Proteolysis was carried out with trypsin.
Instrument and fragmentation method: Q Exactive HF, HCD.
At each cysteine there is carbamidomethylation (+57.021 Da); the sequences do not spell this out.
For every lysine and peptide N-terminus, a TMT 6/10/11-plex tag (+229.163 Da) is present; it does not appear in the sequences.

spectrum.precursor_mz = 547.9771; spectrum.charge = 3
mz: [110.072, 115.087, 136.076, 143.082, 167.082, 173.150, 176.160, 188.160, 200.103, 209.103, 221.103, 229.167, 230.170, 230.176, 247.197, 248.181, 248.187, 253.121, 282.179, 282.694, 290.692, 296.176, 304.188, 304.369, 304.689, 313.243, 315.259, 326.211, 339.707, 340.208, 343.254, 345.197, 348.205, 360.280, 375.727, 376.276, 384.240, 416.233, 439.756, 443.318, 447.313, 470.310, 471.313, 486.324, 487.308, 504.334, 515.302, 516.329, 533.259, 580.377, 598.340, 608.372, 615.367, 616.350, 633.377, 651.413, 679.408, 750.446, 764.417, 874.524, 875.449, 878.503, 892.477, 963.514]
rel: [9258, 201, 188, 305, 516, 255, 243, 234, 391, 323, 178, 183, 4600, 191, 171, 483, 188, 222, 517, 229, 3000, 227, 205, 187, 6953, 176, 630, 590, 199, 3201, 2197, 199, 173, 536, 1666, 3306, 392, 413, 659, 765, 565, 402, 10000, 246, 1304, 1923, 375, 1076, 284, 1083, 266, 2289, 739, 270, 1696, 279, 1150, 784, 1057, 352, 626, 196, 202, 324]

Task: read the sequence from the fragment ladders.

The 3+ precursor at m/z 547.9771 corresponds to a neutral mass of 1640.909 Da.

We read the y series from the C-terminus, starting from water plus a proton (19.018):
y1 376.276: +357.258 = K(+229.16)
y2 504.334: +128.058 = Q
y3 633.377: +129.043 = E
y4 764.417: +131.040 = M
y5 892.477: +128.060 = Q
y6 963.514: +71.037 = A
Step from the last y ion to MH+: 678.40 = a stretch that the mass alone does not identify

Starting from a proton (1.007), the b series reads from the N-terminus:
b1 343.254: +342.247 = L/I with the terminal +229.16
b2 471.313: +128.059 = Q
b3 608.372: +137.059 = H
b4 679.408: +71.036 = A
b5 750.446: +71.038 = A
b6 878.503: +128.057 = Q

The match is LQHAAQMEQK (calculated mass 1640.907 Da). The ladders do not distinguish L from I.

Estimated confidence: 99%
Annotated peaks: 376.28 (y1) | 504.33 (y2) | 633.38 (y3) | 764.42 (y4) | 892.48 (y5) | 963.51 (y6) | 343.25 (b1) | 471.31 (b2) | 608.37 (b3) | 304.69 (b3 2+) | 679.41 (b4) | 340.21 (b4 2+) | 750.45 (b5) | 375.73 (b5 2+) | 878.50 (b6) | 439.76 (b6 2+) | 486.32 (y2-H2O) | 487.31 (y2-NH3) | 615.37 (y3-H2O) | 616.35 (y3-NH3) | 875.45 (y5-NH3) | 296.18 (b3-NH3 2+) | 315.26 (a1) | 443.32 (a2) | 580.38 (a3) | 651.41 (a4) | 115.09 (internal AA-CO) | 143.08 (internal AA) | 200.10 (internal AQ) | 209.10 (internal HA) | 110.07 (imm(H)) | 230.17 (intact tag)